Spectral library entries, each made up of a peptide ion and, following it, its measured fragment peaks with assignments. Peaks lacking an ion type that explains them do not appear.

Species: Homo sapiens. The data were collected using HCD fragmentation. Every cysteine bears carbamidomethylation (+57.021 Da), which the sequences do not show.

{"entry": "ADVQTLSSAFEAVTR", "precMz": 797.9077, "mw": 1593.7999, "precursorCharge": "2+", "mz_array": [101.071, 175.119, 187.072, 187.108, 201.124, 212.103, 215.103, 215.139, 228.135, 230.114, 258.145, 276.167, 286.140, 311.172, 329.182, 343.162, 375.236, 414.199, 446.273, 497.235, 515.247, 575.316, 610.321, 646.337, 722.384, 793.421, 880.453, 949.475, 967.486, 1080.570, 1163.608, 1181.619, 1292.655, 1309.678], "intensity_array": [7, 11, 6, 4, 6, 7, 4, 3, 18, 8, 4, 10, 14, 5, 4, 3, 5, 6, 13, 11, 11, 9, 7, 11, 20, 20, 37, 3, 100, 44, 3, 53, 5, 9], "assignment": ["immonium Q", "y1", "b2", "DV-28 internal", "LS internal", "QT-18 internal", "DV internal", "TL internal", "VQ internal", "QT internal", "a3", "y2", "b3", "VQT-18 internal", "VQT internal", "DVQ internal", "y3", "b4", "y4", "b5-18", "b5", "y5", "b6-18", "y12-18^2+", "y6", "y7", "y8", "y9-18", "y9", "y10", "y11-18", "y11", "y12-17", "y12"]}
Certainty: confident